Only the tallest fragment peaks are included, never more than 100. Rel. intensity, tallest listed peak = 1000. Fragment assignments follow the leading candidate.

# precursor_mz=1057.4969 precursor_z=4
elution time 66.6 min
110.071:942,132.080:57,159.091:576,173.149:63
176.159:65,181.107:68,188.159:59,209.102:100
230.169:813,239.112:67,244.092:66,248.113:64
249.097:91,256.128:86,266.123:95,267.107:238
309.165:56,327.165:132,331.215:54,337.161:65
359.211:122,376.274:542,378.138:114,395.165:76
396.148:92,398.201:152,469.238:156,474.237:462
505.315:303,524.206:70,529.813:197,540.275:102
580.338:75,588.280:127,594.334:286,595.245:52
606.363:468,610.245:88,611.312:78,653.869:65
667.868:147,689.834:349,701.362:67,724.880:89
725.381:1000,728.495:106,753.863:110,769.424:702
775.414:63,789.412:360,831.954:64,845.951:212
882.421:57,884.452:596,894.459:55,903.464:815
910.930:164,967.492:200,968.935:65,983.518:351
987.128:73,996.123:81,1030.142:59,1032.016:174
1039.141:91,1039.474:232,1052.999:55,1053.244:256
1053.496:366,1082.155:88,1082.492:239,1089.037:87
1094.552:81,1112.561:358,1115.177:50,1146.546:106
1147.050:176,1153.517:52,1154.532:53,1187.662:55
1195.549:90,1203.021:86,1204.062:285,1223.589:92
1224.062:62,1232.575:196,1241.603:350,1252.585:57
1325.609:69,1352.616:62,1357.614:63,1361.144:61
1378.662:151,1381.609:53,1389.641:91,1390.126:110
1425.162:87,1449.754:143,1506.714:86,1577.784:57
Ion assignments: 376.274 [y1 +K(tmt)], 505.315 [y2 +E], 606.363 [y3 +T], 769.424 [y4 +Y], 884.452 [y5 +D], 983.518 [y6 +V], 1112.561 [y7 +E], 1241.603 [y8 +E], 1378.662 [y9 +H], 689.834 [y9²⁺], 1506.714 [y11 +GA], 753.863 [y11²⁺], 882.421 [y13²⁺ +WA], 910.930 [y14²⁺ +G], 359.211 [b1 +(tmt)-E], 474.237 [b2 +D], 588.280 [b3 +N], 701.362 [b4 +L], 529.813 [b5²⁺ +K(tmt)], 1187.662 [b6 +E], 594.334 [b6²⁺], 667.868 [b7²⁺ +F], 1449.754 [b8 +D], 725.381 [b8²⁺], 789.412 [b9²⁺ +Q], 845.951 [b10²⁺ +L], 903.464 [b11²⁺ +D], 967.492 [b12²⁺ +Q], 1032.016 [b13²⁺ +E], 1089.037 [b14²⁺ +N], 1146.546 [b15²⁺ +D], 1204.062 [b16²⁺ +D], 1232.575 [b17²⁺ +G], 1325.609 [b18²⁺ +W], 1389.641 [b20²⁺ +AG], 1425.162 [b21²⁺ +A], 996.123 [b22³⁺ +H], 1039.141 [b23³⁺ +E], 1082.155 [b24³⁺ +E], 1115.177 [b25³⁺ +V], 1153.517 [b26³⁺ +D], 1094.552 [y7-H2O], 1223.589 [y8-H2O], 1203.021 [y19-NH3²⁺], 894.459 [b11-H2O²⁺], 1195.549 [b16-NH3²⁺], 1224.062 [b17-NH3²⁺], 1352.616 [b19-NH3²⁺], 331.215 [a1], 1052.999 [prec-H2O⁴⁺], 1053.244 [prec-NH3⁴⁺], 181.107 [int AH-CO], 209.102 [int AH], 239.112 [int HE-CO], 244.092 [int DQ], 249.097 [int HE-H2O], 266.123 [int GAH], 267.107 [int HE], 337.161 [int AGAH], 378.138 [int HEE-H2O], 395.165 [int GAHE], 396.148 [int HEE], 110.071 [H immonium], 159.091 [W immonium], 230.169 [tag ion], 1039.474 [b23³⁺ 13C], 1053.496 [prec-NH3⁴⁺ 13C], 1082.492 [b24³⁺ 13C], 1147.050 [b15²⁺ 13C]
Best hit: (tmt)-EDNLK(tmt)EFDQLDQENDDGWAGAHEEVDYTEK(tmt)
Reliability: 99%
Alternatives: none
Modifications: a TMT 6/10/11-plex tag on the N-terminus, a TMT 6/10/11-plex tag on K5 and a TMT 6/10/11-plex tag on K30
Chemical formula: C174[13C]12H275N42[15N]3O67
Calculated mass: 4225.9809 Da
Precursor error: -5.3 ppm
Intensity explained: 87%
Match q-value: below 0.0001
Source protein: Protein PRRC2A (Prrc2a, Q7TSC1)
Protein positions: 309-338
Species: Mus musculus
Measured neutral mass: 4225.958 Da
Order not shown by the fragments: none

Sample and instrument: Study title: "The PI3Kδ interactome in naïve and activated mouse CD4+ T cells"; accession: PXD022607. Sample origin: Mus musculus. Sample details: material: CD4+ T cell blasts; extract: streptavidin affinity purification; mixed: p110δ-AviTag vs control pull-down, unstimulated vs TCR-stimulated. Proteins were subjected to digestion with trypsin. Instrument = Q Exactive Plus; fragmentation = HCD.